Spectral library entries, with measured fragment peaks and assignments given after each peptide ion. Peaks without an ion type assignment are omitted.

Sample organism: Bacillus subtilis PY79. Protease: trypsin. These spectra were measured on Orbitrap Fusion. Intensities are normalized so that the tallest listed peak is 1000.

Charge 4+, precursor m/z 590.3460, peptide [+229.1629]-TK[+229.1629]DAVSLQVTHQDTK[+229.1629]
101.071 | 42 imm. Q
110.072 | 280 imm. H
201.124 | 20 int(SL)
211.120 | 16 int(TH-CO)
230.171 | 180 whole tag
239.114 | 45 int(TH)
242.151 | 17 int(LQ)
266.125 | 31 int(HQ)
329.183 | 16 int(SLQ)
376.277 | 189 y1
477.325 | 316 y2
574.341 | 16 y3-H2O
592.352 | 295 y3
702.400 | 69 y4-H2O
703.386 | 115 y4-NH3
720.411 | 334 y4
803.504 | 371 b3
839.463 | 16 y5-H2O
857.470 | 248 y5
874.540 | 175 b4
945.615 | 76 a5
958.517 | 111 y6
973.610 | 299 b5
1042.632 | 260 b6-H2O
1057.585 | 22 y7
1060.641 | 661 b6
1145.733 | 146 a7
1155.713 | 162 b7-H2O
1173.725 | 472 b7
1179.690 | 177 precursor 2+
1273.791 | 212 a8
1283.776 | 27 b8-H2O
1301.782 | 1000 b8
1372.859 | 28 a9
1400.849 | 207 b9
1501.896 | 81 b10
1882.048 | 47 b13
Est. probability: 0.99